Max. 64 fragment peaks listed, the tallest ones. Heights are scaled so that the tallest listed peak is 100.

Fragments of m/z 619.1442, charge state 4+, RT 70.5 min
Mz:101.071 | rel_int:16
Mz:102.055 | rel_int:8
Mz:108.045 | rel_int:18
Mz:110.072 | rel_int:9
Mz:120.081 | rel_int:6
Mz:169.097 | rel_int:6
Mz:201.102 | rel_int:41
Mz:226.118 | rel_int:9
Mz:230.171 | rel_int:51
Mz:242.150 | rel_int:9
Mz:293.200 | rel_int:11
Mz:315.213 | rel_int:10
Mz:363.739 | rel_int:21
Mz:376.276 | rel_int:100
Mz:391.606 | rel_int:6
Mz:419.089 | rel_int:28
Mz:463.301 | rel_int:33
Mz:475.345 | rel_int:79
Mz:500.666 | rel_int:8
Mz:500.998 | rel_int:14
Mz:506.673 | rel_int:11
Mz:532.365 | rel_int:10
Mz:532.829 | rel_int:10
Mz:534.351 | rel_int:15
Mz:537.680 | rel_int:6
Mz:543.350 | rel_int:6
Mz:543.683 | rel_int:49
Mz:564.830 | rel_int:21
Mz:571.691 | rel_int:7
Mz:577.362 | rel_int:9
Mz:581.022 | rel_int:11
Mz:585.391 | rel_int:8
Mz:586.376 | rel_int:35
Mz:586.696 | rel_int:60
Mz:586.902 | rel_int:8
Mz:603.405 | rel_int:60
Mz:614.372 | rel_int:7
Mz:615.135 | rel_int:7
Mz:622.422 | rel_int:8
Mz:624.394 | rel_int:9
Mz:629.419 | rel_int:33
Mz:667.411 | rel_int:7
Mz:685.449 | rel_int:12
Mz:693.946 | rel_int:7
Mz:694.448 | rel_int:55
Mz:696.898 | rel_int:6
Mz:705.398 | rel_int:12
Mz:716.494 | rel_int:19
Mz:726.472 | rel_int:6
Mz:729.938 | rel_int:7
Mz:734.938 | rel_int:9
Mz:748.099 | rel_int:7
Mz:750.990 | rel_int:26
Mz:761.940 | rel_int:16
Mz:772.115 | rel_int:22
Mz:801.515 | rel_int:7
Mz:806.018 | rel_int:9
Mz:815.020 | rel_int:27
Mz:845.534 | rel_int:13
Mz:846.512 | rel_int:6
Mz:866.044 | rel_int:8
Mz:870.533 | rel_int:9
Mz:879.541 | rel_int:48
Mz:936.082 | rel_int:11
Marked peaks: none
Putative peptide: unidentified

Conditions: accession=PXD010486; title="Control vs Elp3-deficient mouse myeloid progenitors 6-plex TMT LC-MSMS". Taxon: Mus musculus. The study asks how loss of the tRNA-modifying Elongator subunit Elp3 changes the proteome of mouse bone marrow myeloid progenitors. Three pooled control (Elp3fl/fl) and three Elp3-deficient (Elp3fl/fl vav-iCre) samples were labelled with TMT 6-plex, combined and analysed together. Conditions of this sample: material: bone marrow myeloid progenitor cells (Lineage- Sca1- Kit+); genotypes mixed: control (Elp3 floxed) and Elp3-deficient (Elp3 floxed vav-iCre), 3 each. The proteins were cleaved with trypsin. Note that the instrument was Q Exactive.